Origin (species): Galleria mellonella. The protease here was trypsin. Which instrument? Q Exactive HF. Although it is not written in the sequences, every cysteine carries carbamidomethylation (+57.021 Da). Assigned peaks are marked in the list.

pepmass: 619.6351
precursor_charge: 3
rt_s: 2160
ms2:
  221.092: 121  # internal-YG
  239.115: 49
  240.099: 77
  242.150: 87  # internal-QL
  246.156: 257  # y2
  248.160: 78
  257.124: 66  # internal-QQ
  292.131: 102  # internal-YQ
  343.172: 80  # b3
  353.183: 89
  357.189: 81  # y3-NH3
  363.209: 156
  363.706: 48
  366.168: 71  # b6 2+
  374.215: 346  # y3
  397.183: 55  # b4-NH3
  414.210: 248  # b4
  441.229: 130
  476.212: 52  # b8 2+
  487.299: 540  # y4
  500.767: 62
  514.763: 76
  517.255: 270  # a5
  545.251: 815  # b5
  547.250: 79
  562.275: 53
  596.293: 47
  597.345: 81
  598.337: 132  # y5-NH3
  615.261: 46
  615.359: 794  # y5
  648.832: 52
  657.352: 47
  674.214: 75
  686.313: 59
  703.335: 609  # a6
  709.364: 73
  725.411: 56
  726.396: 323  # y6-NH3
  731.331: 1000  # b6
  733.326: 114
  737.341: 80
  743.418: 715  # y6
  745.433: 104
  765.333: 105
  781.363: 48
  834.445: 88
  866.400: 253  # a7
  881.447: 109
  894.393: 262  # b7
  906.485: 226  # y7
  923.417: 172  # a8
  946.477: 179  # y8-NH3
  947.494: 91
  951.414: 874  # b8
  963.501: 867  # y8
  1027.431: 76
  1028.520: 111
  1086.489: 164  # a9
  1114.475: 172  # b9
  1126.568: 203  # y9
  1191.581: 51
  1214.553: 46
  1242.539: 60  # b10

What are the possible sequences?
RGEAMWYGYQQLQAR (99%)

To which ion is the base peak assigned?
Assignment for m/z 731.331: b6, i.e. the first 6 residues (RGEAMW), charge 1+.

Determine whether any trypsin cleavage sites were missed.
Missed sites: 1, after R1.

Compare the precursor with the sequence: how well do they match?
A theoretical m/z of 619.6335 puts the error at +2.5 ppm.